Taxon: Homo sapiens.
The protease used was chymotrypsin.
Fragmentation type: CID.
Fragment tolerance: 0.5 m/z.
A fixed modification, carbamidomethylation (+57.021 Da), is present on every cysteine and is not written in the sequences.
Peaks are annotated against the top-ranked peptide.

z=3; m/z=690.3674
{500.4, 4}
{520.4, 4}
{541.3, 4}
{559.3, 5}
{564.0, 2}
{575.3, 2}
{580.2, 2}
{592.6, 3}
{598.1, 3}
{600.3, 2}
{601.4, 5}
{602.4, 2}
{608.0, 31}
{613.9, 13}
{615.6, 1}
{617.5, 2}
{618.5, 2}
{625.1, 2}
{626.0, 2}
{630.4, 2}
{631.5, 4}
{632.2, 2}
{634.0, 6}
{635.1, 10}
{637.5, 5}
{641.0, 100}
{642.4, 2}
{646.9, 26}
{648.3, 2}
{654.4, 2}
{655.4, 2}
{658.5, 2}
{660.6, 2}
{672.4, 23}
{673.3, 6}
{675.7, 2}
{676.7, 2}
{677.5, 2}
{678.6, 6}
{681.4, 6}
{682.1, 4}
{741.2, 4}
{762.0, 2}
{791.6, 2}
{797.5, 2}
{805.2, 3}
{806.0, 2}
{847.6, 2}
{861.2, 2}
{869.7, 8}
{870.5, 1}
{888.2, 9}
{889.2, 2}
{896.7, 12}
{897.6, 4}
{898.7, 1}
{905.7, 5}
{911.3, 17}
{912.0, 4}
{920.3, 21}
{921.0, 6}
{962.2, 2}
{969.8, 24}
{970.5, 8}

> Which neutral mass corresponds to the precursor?
Mass (neutral) 2068.080 Da, computed as (m/z − 1.00728) × 3.

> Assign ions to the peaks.
b15++ at 869.7 | b16++ at 920.3 | b16+++ at 613.9 | b17++ at 969.8 | b17+++ at 646.9 | y11-H2O++ at 635.1 | b16-H2O++ or b8 at 911.3

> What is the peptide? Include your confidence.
{"KPTLSQQQKSPEQQETVL": "99%"}

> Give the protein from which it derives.
Inter-alpha-trypsin inhibitor heavy chain H4 (ITIH4, Q14624), residues 216 to 233.